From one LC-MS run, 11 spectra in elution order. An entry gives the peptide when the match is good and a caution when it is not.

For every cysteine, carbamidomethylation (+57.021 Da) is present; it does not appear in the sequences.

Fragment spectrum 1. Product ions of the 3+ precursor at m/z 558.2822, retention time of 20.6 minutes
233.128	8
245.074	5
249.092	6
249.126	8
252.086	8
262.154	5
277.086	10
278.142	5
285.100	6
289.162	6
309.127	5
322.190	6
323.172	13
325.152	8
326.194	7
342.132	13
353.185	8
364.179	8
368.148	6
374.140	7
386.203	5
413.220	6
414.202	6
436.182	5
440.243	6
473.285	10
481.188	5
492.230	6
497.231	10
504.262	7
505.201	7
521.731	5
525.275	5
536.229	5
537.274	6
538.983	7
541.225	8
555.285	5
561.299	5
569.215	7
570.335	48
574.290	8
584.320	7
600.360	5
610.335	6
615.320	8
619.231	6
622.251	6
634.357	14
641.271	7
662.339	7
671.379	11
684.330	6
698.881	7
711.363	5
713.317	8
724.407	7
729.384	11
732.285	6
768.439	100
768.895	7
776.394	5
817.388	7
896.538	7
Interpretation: M[Oxidation]EEVNSAKPTPALNR - 0.99
Chemical formula: C69H117N21O25S
Peak labels: 289.162 [y2], 473.285 [y4], 570.335 [y5], 671.379 [y6], 768.439 [y7], 896.538 [y8], 634.357 [y12++], 698.881 [y13++], 277.086 [b2], 505.201 [b4], 619.231 [b5], 342.132 [b3-CH4SO], 684.330 [b13-NH3++], 249.092 [a2]

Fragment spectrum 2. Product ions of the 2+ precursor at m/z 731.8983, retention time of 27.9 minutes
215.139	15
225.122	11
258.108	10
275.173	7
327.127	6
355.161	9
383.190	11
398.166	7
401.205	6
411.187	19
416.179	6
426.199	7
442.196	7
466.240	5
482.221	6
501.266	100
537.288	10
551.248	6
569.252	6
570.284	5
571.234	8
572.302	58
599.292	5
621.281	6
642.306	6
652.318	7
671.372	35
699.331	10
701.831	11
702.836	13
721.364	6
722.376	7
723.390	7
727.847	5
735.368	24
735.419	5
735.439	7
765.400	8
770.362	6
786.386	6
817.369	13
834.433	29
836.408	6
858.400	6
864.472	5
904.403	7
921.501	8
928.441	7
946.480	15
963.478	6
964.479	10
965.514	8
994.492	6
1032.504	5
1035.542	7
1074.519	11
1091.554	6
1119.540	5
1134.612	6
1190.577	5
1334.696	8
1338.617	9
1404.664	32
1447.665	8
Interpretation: KAEVNYEIQQLK - 0.90
Chemical formula: C65H107N17O21
Peak labels: 921.501 [y7], 1035.542 [y8], 1134.612 [y9], 1334.696 [y11], 817.369 [b7-NH3], 723.390 [parent-NH3++]
Probable co-eluting peptide: ELGEASAKPSEQEYVAPEQK, charge 3, m/z 730.69; its peaks: 275.173 [y2], 501.266 [y4], 572.302 [y5], 671.372 [y6], 834.433 [y7], 963.478 [y8], 1404.664 [y12]

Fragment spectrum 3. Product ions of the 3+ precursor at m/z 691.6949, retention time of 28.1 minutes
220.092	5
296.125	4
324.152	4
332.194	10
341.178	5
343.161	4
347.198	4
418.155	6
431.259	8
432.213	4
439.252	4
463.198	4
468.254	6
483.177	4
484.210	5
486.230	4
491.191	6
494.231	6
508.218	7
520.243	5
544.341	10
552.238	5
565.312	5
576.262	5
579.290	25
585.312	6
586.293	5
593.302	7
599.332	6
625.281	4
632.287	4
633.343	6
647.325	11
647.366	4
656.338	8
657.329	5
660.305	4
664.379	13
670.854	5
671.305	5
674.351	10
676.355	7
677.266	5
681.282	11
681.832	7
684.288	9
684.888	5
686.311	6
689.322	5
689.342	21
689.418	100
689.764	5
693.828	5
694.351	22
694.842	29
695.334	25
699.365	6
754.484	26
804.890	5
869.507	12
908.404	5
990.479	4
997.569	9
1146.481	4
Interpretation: IVKEESSESSQDPILVGQK - 0.90
Chemical formula: C88H149N23O34
Peak labels: 332.194 [y3], 431.259 [y4], 544.341 [y5], 754.484 [y7], 869.507 [y8], 997.569 [y9], 694.351 [y13++], 599.332 [b5], 660.305 [b12++], 486.230 [b9-H2O++]

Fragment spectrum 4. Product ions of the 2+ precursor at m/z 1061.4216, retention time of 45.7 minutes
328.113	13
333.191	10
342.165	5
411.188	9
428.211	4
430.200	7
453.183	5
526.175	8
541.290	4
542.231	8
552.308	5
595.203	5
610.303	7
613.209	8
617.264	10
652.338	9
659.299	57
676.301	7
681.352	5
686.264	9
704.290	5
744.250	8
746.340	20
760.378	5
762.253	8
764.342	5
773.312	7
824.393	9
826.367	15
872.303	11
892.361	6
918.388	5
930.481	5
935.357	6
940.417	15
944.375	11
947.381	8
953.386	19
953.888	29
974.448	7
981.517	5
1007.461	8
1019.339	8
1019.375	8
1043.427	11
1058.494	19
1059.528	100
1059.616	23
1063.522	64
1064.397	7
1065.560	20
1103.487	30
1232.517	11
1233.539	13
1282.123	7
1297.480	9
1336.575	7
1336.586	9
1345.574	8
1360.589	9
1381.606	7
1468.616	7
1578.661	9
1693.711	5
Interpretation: ESPDDSMQEYNDTNYWK - 0.99
Chemical formula: C90H124N22O36S
Peak labels: 333.191 [y2], 610.303 [y4], 826.367 [y6], 940.417 [y7], 1103.487 [y8], 1232.517 [y9], 1360.589 [y10], 1578.661 [y12], 1693.711 [y13], 953.386 [y15++], 762.253 [b7], 1019.375 [b9], 944.375 [y15-H2O++], 526.175 [b5-H2O], 613.209 [b6-H2O], 744.250 [b7-H2O], 872.303 [b8-H2O], 328.113 [PDD internal], 953.888 [y15++ isotope]

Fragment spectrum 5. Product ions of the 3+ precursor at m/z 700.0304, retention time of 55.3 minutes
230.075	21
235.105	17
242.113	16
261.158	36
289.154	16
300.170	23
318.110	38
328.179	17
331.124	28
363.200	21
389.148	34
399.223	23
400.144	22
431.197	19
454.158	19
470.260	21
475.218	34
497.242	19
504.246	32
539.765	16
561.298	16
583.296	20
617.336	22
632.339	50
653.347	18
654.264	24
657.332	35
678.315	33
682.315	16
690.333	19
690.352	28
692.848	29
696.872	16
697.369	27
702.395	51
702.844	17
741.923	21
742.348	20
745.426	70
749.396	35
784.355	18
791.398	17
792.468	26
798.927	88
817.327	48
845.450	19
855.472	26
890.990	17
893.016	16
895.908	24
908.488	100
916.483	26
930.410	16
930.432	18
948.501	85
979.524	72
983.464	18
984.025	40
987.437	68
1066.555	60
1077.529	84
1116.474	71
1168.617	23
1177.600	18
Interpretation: MADALVIAHVGGTALWESTR - 0.99
Chemical formula: C92H148N26O28S
Peak labels: 363.200 [y3], 678.315 [y5], 791.398 [y6], 1077.529 [y10], 657.332 [y12++], 692.848 [y13++], 749.396 [y14++], 798.927 [y15++], 855.472 [y16++], 890.990 [y17++], 948.501 [y18++], 984.025 [y19++], 318.110 [b3], 389.148 [b4], 475.218 [y4-NH3], 583.296 [b6-H2O], 399.223 [DALV internal]

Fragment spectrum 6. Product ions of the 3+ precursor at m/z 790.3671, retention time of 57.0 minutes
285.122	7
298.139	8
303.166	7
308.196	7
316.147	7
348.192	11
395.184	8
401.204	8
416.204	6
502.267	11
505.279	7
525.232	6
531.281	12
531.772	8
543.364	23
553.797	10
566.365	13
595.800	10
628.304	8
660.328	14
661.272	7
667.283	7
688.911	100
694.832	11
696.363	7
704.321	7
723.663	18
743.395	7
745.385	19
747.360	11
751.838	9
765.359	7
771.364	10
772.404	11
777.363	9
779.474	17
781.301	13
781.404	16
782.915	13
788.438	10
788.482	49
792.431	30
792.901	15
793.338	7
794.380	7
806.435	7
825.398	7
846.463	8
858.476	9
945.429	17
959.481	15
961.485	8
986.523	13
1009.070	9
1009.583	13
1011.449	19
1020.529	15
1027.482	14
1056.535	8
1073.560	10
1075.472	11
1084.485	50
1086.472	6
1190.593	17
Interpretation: SVEPPEDVEPAEMGLEEIENR - 0.90
Chemical formula: C99H157N25O40S
Peak labels: 531.281 [y4], 660.328 [y5], 395.184 [y6++], 959.481 [y8], 1027.482 [y18++], 316.147 [b3], 771.364 [y6-H2O], 298.139 [b3-H2O]

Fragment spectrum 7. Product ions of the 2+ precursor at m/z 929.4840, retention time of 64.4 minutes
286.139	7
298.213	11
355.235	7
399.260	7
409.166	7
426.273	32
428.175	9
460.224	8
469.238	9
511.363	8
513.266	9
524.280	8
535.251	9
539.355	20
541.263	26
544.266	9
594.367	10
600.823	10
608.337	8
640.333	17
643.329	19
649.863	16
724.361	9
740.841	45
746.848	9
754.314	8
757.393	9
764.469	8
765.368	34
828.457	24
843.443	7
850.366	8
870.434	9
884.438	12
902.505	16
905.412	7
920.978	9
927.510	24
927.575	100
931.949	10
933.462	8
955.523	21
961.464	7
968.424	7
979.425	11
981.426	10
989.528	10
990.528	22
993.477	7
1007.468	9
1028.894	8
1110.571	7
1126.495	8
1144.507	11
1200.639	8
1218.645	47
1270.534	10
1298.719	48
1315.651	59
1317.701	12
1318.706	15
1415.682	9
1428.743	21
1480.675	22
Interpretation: DSPAGIVTQSPSIMDLVK - 0.90
Chemical formula: C80H136N20O28S
Peak labels: 902.505 [y8], 989.528 [y9], 1218.645 [y11], 1317.701 [y12], 828.457 [y16++], 428.175 [b5], 541.263 [b6], 640.333 [b7], 1200.639 [y11-H2O], 600.823 [y11-H2O++], 513.266 [a6], 920.978 [parent-NH3++], 1318.706 [y12 isotope]

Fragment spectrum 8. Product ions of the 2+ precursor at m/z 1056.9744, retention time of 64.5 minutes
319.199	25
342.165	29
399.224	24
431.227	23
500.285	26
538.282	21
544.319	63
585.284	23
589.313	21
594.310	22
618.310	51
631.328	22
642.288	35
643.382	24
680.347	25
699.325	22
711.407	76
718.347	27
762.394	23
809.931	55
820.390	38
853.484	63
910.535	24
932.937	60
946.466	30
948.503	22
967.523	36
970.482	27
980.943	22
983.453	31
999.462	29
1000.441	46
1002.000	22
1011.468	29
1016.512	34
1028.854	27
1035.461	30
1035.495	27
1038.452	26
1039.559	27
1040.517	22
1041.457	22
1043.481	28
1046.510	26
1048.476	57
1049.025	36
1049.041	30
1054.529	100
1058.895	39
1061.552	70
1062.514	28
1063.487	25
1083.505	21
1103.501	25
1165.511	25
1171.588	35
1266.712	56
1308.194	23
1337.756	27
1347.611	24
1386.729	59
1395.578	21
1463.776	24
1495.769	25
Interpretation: FPSLWTDSMDDLSPSDATK - 0.90
Chemical formula: C92H137N21O34S
Peak labels: 319.199 [y3], 618.310 [y6], 1048.476 [y10], 983.453 [y18++], 631.328 [b5]

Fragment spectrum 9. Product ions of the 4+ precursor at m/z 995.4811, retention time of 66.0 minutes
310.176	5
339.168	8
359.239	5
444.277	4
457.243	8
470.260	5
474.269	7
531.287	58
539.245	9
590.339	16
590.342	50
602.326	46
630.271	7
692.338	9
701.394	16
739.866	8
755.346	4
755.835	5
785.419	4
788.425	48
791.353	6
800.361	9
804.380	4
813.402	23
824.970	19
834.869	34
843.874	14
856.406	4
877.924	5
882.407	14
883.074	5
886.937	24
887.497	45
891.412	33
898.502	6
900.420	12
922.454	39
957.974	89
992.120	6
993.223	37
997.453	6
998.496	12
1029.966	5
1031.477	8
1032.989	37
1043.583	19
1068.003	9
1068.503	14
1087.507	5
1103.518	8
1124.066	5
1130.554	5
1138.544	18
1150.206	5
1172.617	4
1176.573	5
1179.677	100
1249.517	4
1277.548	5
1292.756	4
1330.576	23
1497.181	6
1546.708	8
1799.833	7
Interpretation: GHFHLTPLSYETLEFAAPFSSDQCAEGVVSVAGDALR - 0.90
Chemical formula: C177H264N46O57S
Peak labels: 359.239 [y3], 474.269 [y4], 531.287 [y5], 602.326 [y6], 701.394 [y7], 788.425 [y8], 887.497 [y9], 1043.583 [y11], 1172.617 [y12], 1032.989 [y20++], 1068.503 [y21++], 692.338 [b12++], 813.402 [b14++], 886.937 [b15++], 922.454 [b16++], 957.974 [b17++], 1497.181 [b27++], 1546.708 [b28++], 1031.477 [b28+++], 1150.206 [b32+++], 457.243 [y4-NH3], 739.866 [b13-H2O++], 877.924 [b15-H2O++]

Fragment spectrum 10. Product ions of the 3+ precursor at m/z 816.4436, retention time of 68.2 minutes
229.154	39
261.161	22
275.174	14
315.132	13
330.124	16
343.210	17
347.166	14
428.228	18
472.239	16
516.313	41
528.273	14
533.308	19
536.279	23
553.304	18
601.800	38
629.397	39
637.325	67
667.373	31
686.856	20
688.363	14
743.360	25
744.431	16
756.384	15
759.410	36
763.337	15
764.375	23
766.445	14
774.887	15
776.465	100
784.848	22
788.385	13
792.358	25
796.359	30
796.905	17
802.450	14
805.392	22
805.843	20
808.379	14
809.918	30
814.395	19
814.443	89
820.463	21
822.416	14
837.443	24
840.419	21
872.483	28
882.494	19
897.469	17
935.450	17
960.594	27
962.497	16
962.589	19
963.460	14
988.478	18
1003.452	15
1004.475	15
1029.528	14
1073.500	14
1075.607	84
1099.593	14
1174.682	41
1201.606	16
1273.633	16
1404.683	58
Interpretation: AAYKPLDISNEAVDAIFLQLQK - 0.90
Chemical formula: C112H179N27O34
Peak labels: 275.174 [y2], 516.313 [y4], 629.397 [y5], 776.465 [y6], 960.594 [y8], 1075.607 [y9], 1174.682 [y10], 759.410 [b7], 872.483 [b8], 601.800 [b11++], 1273.633 [b12], 637.325 [b12++], 686.856 [b13++], 428.228 [b8-NH3++], 528.273 [b10-H2O++], 315.132 [NEA internal]

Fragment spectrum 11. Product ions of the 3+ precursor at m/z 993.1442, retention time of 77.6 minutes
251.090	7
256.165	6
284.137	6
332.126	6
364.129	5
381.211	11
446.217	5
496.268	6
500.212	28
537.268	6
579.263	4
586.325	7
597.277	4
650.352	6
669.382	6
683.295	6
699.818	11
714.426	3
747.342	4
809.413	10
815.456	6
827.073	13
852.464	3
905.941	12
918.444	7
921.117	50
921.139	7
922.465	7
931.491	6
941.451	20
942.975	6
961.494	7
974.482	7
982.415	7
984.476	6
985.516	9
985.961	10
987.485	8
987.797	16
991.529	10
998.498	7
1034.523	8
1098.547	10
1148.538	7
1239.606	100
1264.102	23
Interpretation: DTPWPSVEAIAPYVDNDHVFCLLYR - 0.60
Peak labels: 905.941 [y14++], 941.451 [y15++], 1239.606 [y21++], 500.212 [b4], 597.277 [b5], 1264.102 [b22++], 579.263 [b5-H2O], 987.485 [parent-NH3+++], 256.165 [AIA internal]

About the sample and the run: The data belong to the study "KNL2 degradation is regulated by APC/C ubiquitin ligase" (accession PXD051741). The sample under study is from Arabidopsis thaliana. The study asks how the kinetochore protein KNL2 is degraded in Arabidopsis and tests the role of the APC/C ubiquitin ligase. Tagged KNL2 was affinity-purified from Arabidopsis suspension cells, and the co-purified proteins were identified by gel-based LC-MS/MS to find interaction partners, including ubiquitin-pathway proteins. Conditions of this sample: extract: IgG bead affinity purification, in-gel tryptic digest. Digestion of the proteins employed trypsin. The data come from maXis.